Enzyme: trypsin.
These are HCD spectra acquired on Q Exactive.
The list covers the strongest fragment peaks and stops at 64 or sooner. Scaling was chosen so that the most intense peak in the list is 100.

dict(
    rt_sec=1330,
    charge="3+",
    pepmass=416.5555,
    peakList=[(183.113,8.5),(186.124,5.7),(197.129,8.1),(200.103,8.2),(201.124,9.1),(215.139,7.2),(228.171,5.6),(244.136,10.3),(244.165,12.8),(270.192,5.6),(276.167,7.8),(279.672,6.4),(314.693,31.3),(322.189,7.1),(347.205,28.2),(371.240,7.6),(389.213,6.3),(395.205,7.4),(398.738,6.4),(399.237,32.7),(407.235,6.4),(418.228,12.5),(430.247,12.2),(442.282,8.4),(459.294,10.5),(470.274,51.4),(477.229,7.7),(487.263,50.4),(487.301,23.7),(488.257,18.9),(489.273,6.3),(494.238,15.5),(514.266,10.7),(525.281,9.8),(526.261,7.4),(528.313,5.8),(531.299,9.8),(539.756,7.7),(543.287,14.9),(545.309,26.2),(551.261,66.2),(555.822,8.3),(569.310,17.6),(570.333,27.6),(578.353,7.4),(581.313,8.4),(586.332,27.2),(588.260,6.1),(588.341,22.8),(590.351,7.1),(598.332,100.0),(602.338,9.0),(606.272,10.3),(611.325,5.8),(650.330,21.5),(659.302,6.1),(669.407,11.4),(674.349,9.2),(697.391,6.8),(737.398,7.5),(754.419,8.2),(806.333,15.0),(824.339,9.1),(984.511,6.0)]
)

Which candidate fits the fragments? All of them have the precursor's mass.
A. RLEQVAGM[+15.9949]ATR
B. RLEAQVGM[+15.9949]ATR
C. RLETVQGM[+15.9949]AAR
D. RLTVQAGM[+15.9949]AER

B fits best. Counting the matched b and y ions gives 8 for A, 11 for B, 2 for C and 4 for D.

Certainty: confident, 99%
Fragment matches:
* 598.33 = b5
* 551.26 = y5
* 470.27 = b4
* 487.26 = y5-CH4SO
* 399.24 = b3
* 347.21 = y3
* 570.33 = a5
* 586.33 = y6-CH4SO
* 650.33 = y6
* 494.24 = y4
* 669.41 = a6
* 581.31 = b5-NH3
* 754.42 = b7
* 276.17 = y2
* 371.24 = a3
* 737.40 = b7-NH3
* 697.39 = b6
* 270.19 = b2